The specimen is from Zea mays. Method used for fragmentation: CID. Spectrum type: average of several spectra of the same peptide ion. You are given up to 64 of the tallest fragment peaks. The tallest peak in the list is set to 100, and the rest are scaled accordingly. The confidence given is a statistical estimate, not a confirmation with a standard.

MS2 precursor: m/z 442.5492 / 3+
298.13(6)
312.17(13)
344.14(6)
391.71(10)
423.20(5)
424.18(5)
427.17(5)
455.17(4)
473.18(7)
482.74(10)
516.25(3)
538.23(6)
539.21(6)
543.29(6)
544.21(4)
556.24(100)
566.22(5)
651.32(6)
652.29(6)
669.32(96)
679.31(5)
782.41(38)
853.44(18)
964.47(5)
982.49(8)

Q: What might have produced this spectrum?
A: EDVEALIDEHR
Match probability: 0.99
Could also be: -

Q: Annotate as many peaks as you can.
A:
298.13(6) [unknown]
312.17(13) [y2]
344.14(6) [b3]
391.71(10) [y6++]
423.20(5) [y3-H2O]
424.18(5) [y3-NH3]
427.17(5) [unknown]
455.17(4) [b4-H2O]
473.18(7) [b4]
482.74(10) [y8-H2O++]
516.25(3) [unknown]
538.23(6) [y4-H2O]
539.21(6) [y4-NH3]
543.29(6) [unknown]
544.21(4) [b5]
556.24(100) [y4]
566.22(5) [unknown]
651.32(6) [y5-H2O]
652.29(6) [y5-NH3]
669.32(96) [y5]
679.31(5) [unknown]
782.41(38) [y6]
853.44(18) [y7]
964.47(5) [y8-H2O]
982.49(8) [y8]

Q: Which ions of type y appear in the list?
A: y2, y4, y5, y6, y7 and y8.

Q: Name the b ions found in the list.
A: b3, b4 and b5.

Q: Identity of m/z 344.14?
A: m/z 344.14 is assigned as b3, that is, the first 3 residues (EDV), charge 1+.

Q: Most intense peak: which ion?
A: The annotation at m/z 556.24 is y4, which stands for the last 4 residues (DEHR), charge 1+.